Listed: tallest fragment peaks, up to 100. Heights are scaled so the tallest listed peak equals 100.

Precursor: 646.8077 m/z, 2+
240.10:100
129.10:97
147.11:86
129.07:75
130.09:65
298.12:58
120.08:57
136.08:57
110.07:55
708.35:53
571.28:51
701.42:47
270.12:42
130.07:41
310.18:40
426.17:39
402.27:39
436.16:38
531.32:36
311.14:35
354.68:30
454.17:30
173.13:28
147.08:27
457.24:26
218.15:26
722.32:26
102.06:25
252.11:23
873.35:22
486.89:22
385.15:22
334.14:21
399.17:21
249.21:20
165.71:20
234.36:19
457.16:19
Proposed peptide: (-17.03)-QWSSIHNFYK (confident)
Mods: cyclisation to pyroglutamate on the N-terminus
Formula: C62H81N15O16
Precursor error: +1.8 ppm
Backbone bonds with an ion: 7 of 9
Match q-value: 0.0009
Protein: Uncharacterized protein (H312_02261, A0A059F030)
Position in protein: 49-58
Taxon: Anncaliia algerae
Neutral mass: 1291.601 Da
Residues the ladder does not order: Q1-W2, S4-I5
Peaks accounted for: H immonium (110.07), F immonium (120.08), y1-H2O (129.10), y1-NH3 (130.09), Y immonium (136.08), y1 (147.11), a2 (270.12), b2 (298.12), y2 (310.18), internal FY (311.14), y5++ (354.68), b3 (385.15), internal HNF (399.17), b4-H2O (454.17), y3 (457.24), y4 (571.28), y5 (708.35), b6 (722.32)

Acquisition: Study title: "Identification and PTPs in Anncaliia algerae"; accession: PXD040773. Sample species: Anncaliia algerae. Sample details: material: purified polar tubes from germinated spores; extract: sequential extract: 2.5% SDS, then 2.5% SDS with 100 mM DTT. Proteins were digested with trypsin. The peptide ions were fragmented by HCD; the mass spectrometer was Q Exactive HF.